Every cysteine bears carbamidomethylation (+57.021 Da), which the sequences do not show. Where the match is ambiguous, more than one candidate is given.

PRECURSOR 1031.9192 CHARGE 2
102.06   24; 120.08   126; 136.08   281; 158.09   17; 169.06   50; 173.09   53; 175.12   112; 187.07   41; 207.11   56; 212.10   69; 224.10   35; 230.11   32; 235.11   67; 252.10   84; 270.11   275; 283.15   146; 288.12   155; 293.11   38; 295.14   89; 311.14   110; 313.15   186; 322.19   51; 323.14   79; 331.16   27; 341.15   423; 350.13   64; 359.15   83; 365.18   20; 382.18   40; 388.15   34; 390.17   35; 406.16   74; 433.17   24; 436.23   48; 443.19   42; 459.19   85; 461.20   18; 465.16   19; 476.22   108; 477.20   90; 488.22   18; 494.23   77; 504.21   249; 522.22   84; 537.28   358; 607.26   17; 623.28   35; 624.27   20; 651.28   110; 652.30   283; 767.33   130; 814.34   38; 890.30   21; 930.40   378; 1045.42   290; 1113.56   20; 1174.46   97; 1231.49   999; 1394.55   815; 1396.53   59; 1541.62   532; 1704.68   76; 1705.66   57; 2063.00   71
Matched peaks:
y1 +R	175.12
y2 +F	322.19
y3 +N	436.23
y4 +T	537.28
y5 +D	652.30
y6 +D	767.33
y7 +Y	930.40
y8 +D	1045.42
y9 +E	1174.46
y10 +G	1231.49
y11 +Y	1394.55
y12 +F	1541.62
y13 +Y	1704.68
b2 +EG	187.07
b3 +T	288.12
b4 +A	359.15
b5 +Y	522.22
y1-17	158.09
b2-18	169.06
b3-18	270.11
b4-18	341.15
b5-18	504.21
b6-18	651.28
b7-18	814.34
a1	102.06
a4	331.16
a5	494.23
internal-TA	173.09
internal-AY-28	207.11
internal-GTA-18	212.10
internal-GTA	230.11
internal-AY	235.11
internal-YF-28	283.15
internal-YF	311.14
internal-YGE	350.13
internal-AYF	382.18
internal-YGED	465.16
F immonium	120.08
Y immonium	136.08
Peptide candidates:
#1 EGTAYFYGEDYDDTNFR - 99%
Modified residues: none | Share of listed intensity explained: 84% | Bond coverage: 15 of 16 | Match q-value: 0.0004 | Protein match: Translocon-associated protein subunit beta (Tb06.26G9.690, Q587B6) | Protein's organism: Trypanosoma brucei | Neutral mass: 2061.824 Da

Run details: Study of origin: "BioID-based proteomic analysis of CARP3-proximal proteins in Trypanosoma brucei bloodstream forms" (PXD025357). Taxon: Trypanosoma brucei. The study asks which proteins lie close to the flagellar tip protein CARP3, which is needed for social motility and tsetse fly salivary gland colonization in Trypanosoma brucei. Sample details: material: cells; time: bloodstream form. The protease here was trypsin. Spectra were acquired on Q Exactive. The software merged each recognised isotope cluster into one peak at charge 1.